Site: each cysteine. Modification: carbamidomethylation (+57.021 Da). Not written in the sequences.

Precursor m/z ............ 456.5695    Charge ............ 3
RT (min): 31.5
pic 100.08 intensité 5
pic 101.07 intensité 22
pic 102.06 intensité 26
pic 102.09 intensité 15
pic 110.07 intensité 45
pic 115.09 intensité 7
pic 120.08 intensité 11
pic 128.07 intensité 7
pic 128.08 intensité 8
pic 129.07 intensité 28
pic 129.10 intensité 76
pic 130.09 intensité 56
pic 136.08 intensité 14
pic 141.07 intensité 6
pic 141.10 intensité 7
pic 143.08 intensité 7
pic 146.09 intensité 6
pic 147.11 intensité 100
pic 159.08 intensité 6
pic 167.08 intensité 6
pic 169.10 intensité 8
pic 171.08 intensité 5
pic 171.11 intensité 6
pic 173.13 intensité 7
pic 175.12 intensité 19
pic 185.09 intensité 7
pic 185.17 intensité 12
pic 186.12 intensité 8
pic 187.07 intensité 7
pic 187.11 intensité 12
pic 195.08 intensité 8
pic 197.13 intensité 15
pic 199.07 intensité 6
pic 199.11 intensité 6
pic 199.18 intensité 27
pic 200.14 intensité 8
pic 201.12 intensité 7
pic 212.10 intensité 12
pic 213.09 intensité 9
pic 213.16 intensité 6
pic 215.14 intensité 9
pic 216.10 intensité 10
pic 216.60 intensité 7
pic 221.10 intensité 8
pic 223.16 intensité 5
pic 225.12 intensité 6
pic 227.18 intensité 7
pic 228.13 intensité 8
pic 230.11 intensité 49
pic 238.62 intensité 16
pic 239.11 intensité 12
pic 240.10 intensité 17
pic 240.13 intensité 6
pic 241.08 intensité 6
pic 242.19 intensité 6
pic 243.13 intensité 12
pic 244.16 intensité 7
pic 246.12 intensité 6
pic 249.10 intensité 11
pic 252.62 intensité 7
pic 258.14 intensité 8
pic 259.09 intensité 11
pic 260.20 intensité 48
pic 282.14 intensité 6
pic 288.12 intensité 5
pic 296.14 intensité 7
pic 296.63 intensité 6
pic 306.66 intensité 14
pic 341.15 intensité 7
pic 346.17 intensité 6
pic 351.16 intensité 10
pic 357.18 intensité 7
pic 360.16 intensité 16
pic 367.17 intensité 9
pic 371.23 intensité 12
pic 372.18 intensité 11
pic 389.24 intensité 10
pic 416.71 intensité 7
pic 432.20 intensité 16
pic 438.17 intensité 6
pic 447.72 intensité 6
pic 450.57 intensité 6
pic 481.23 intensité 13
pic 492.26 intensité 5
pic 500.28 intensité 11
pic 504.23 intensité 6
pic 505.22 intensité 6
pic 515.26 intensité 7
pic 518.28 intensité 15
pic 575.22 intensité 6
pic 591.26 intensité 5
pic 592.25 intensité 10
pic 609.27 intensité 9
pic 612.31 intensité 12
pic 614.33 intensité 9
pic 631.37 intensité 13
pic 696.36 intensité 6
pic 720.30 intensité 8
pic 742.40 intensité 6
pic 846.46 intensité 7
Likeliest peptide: QQQHSQLEELK
Match confidence: 0.99
Modified residues: none | Theoretical neutral mass: 1366.6841 Da | Mass error: +1.9 ppm | Backbone bonds with an ion: 8 of 10 | Neutral mass: 1366.687 Da | Order not fixed by the main ion series: none
Identified fragments: {"101.07": "a1", "102.06": "imm. E", "110.07": "imm. H", "129.10": "y1-H2O", "130.09": "y1-NH3", "147.11": "y1", "239.11": "b2-H2O", "240.10": "b2-NH3", "242.19": "y2-H2O", "252.62": "b4-H2O++", "260.20": "y2", "296.14": "b5-H2O++", "296.63": "b5-NH3++", "357.18": "a3", "360.16": "b6-H2O++", "367.17": "b3-H2O", "371.23": "y3-H2O", "372.18": "internal LEE", "389.24": "y3", "416.71": "b7-H2O++", "450.57": "precursor-H2O+++", "481.23": "b8-H2O++", "492.26": "y8++", "500.28": "y4-H2O", "504.23": "b4-H2O", "505.22": "b4-NH3", "518.28": "y4", "591.26": "b5-H2O", "592.25": "b5-NH3", "609.27": "b5", "631.37": "y5", "720.30": "b6-NH3", "742.40": "y6-NH3", "846.46": "y7"}

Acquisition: Organisms in this study: Caenorhabditis elegans and Homo sapiens. The protease here was trypsin. These are HCD spectra acquired on Q Exactive HF.